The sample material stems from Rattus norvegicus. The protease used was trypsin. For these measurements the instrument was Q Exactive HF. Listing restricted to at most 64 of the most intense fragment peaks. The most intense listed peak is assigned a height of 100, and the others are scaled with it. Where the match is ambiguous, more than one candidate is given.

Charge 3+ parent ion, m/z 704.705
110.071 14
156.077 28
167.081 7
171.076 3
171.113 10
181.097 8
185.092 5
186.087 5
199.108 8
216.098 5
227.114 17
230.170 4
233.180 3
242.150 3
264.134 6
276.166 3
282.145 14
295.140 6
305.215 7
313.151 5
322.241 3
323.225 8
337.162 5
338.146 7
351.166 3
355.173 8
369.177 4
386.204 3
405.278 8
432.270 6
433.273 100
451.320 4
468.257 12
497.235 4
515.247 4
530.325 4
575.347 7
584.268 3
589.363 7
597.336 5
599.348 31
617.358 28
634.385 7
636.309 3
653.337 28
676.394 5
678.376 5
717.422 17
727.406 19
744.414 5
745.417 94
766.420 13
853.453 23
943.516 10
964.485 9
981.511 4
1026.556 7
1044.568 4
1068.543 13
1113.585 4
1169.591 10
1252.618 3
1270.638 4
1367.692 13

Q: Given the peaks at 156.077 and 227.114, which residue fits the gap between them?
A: Subtraction gives 71.037, which matches the residue mass of alanine (A) (71.037).

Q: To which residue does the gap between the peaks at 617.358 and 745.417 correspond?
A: Delta = 128.059; match: glutamine (Q) (residue mass 128.059).

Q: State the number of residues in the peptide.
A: Peptide length = 17 residues.

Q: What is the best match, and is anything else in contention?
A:
1. [TMTpro]-QPSQPTTSQSLGQLQAH	very strong, 99%

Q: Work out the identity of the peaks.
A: immonium H 110.071; y1 156.077; int(PS-H2O) 167.081; int(LG) 171.113; int(PT-H2O) 181.097; int(PS) 185.092; int(GQ) 186.087; int(PT) 199.108; int(SQ) 216.098; y2 227.114; int(QL) 242.150; int(PSQ-H2O) 295.140; cleaved tag 305.215; int(PSQ) 313.151; y3-H2O 337.162; y3-NH3 338.146; y3 355.173; int(QSLG) 386.204; a1 405.278; b1 433.273; y4 468.257; int(PTTSQ) 515.247; b2 530.325; a3 589.363; b3-H2O 599.348; b3 617.358; y6-NH3 636.309; y6 653.337; a4 717.422; b4-H2O 727.406; b4 745.417; y7 766.420; y8 853.453; b6 943.516; y9-NH3 964.485; y9 981.511; b7-H2O 1026.556; b7 1044.568; y10 1068.543; b8-H2O 1113.585; y11 1169.591; y12-H2O 1252.618; y12 1270.638; y13 1367.692